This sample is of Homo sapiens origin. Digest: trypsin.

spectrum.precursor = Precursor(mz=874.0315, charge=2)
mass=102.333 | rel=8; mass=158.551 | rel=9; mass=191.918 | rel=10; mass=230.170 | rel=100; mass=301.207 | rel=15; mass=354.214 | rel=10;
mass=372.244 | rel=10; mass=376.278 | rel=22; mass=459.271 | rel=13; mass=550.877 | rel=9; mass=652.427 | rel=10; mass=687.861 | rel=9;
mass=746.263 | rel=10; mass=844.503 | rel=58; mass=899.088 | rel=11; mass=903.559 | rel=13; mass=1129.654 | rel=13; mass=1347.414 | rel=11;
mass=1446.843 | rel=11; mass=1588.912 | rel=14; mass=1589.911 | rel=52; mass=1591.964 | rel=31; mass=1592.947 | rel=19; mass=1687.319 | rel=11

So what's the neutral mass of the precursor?
It comes to 1746.048 Da, via (m/z − 1.00728) × 2.

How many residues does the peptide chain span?
Its length is 10 residues.

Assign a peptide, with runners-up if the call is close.
(+229.16)-AASSK(+229.16)PEEIK(+229.16)
Posterior probability: 99%

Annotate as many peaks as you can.
cleaved tag at 230.17; y5 at 844.50; y1 at 376.28; b1 at 301.21; b3 at 459.27; b5 at 903.56; b7 at 1129.65; y9 at 1446.84; b2 at 372.24

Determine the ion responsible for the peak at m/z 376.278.
For m/z 376.278, the assignment is y1: the last residue (K), charge 1+.

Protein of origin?
Cyclin-T1 (CCNT1, O60563), residues 472 to 481.

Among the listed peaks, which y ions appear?
y1, y5 and y9.

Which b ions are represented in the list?
b1, b2, b3, b5 and b7.